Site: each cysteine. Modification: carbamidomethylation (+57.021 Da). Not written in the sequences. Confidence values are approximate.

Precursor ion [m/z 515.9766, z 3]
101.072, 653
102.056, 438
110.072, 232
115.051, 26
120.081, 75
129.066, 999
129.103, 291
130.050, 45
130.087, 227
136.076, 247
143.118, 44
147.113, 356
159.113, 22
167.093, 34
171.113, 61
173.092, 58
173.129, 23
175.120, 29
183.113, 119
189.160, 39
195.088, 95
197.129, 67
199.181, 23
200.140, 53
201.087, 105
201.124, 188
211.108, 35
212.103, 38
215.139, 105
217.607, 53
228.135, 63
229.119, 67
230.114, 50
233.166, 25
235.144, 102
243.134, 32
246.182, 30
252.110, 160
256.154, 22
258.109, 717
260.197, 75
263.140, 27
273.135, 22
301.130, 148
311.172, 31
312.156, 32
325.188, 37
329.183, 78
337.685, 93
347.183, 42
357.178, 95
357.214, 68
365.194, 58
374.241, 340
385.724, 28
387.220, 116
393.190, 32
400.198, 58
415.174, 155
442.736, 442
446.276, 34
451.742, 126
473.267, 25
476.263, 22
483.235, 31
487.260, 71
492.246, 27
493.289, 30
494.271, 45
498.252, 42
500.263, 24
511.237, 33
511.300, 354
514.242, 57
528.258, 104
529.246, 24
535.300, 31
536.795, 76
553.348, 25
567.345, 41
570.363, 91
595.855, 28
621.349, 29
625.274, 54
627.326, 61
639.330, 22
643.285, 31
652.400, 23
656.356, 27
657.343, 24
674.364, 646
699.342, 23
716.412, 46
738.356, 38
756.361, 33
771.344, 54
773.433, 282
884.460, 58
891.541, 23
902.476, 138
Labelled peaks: 102.056 [a1]; 110.072 [H immonium]; 129.103 [y1-H2O]; 130.087 [y1-NH3]; 147.113 [y1]; 215.139 [a2]; 243.134 [b2]; 246.182 [y2]; 446.276 [y8++]; 567.345 [y9++]; 570.363 [y5]; 595.855 [y10++]; 652.400 [y11++]; 891.541 [y8]
Best candidate: ELIGK(+114.04)HAIPNLVK (prob. 99%)
Formula: C70H120N20O19; Precursor error: +2.7 ppm; Source protein: Catenin delta-1 (CTNND1, O60716); Protein positions: 745-757

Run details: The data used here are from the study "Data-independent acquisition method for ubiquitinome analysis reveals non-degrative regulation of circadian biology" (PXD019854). Biological source: Homo sapiens. Experimental condition: strain: U2OS; material: cells; treatment: MG132 (proteasome inhibitor); dose: 10 µM; time: 4 h; medium: DMEM with 10% fetal bovine serum; extract: diGly (K-ε-GG) antibody enrichment; fraction: pool P2. The protease here was trypsin. Instrument: Q Exactive (fragmentation by HCD).